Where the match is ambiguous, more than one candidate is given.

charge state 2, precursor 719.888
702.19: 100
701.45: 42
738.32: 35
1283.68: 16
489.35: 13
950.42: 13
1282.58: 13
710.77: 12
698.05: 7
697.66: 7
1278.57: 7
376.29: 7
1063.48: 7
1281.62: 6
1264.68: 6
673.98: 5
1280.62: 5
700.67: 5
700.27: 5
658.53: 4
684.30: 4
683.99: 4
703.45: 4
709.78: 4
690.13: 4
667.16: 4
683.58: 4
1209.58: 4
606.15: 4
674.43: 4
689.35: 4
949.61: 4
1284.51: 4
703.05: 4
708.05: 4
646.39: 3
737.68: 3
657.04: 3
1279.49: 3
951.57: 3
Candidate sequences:
1. (+304.21)-AIPDFTWER (confidence 99%)
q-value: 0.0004; Protein: S-adenosylmethionine synthase (metK, A0A291Q450); Position in protein: 381-389; Protein's organism: Streptomyces formicae; Residues whose order the peaks leave open: P3-D4, F5-T6, W7-E8
Annotation:
738.32: y5
950.42: y7
1063.48: y8
376.29: b1
489.35: b2
701.45: b4
949.61: b6
1264.68: b8
710.77: precursor-H2O^2+
951.57: y7 isotope

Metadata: This one is from Streptomyces formicae. Recorded for this sample: material: whole-cell biomass; medium: SFM agar; time: 5 days growth. Protease used: trypsin. Instrument: Orbitrap Eclipse (fragmentation by CID). Fragment masses are of low resolution, good to about 0.5 m/z.